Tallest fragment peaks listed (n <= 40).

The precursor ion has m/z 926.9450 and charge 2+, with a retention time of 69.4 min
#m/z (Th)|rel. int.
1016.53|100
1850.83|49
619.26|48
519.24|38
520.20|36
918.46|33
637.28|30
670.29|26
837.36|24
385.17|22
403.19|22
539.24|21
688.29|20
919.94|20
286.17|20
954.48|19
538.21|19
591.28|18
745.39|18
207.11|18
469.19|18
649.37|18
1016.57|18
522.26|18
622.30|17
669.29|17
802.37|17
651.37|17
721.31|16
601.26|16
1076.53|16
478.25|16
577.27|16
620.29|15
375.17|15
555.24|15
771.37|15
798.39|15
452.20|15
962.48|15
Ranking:
1) SFDTSVEAPVSLTNEEK: high
Mass error: +0.9 ppm; Bond coverage: 5 of 16
Ions assigned: a2+ 207.11, y4+ 519.24, b5-H2O+ 520.20, b5+ 538.21, y5+ 620.29, b6+ 637.28, b8+ 837.36, y9+ 1016.53

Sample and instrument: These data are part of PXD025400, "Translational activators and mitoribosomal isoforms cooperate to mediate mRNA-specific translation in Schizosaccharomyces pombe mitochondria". The sample under study is from Schizosaccharomyces pombe 927. The sample: material: mitochondria; extract: anti-cMyc immunoprecipitate. Proteins were subjected to digestion with trypsin. Instrument for these spectra: timsTOF Pro.